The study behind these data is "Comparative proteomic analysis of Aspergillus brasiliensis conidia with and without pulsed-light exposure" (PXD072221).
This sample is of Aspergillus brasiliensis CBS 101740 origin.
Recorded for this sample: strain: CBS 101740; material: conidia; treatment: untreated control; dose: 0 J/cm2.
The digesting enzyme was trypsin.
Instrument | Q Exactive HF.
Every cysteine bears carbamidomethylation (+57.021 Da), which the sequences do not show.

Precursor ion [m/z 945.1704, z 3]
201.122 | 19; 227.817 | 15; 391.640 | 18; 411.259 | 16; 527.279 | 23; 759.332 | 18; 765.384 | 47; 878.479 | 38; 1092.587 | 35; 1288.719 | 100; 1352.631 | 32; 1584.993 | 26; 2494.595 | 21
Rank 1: GTGKWTAINALDLGM[Oxidation]PVTLIGEAVFSR [toss-up, 60%]
Precursor neutral mass: 2832.489 Da
Annotation:
201.122 | 19 <int VT>; 227.817 | 15 <?>; 391.640 | 18 <?>; 411.259 | 16 <int PVTL>; 527.279 | 23 <?>; 759.332 | 18 <?>; 765.384 | 47 <y7>; 878.479 | 38 <y8>; 1092.587 | 35 <y10>; 1288.719 | 100 <y12>; 1352.631 | 32 <?>; 1584.993 | 26 <?>; 2494.595 | 21 <?>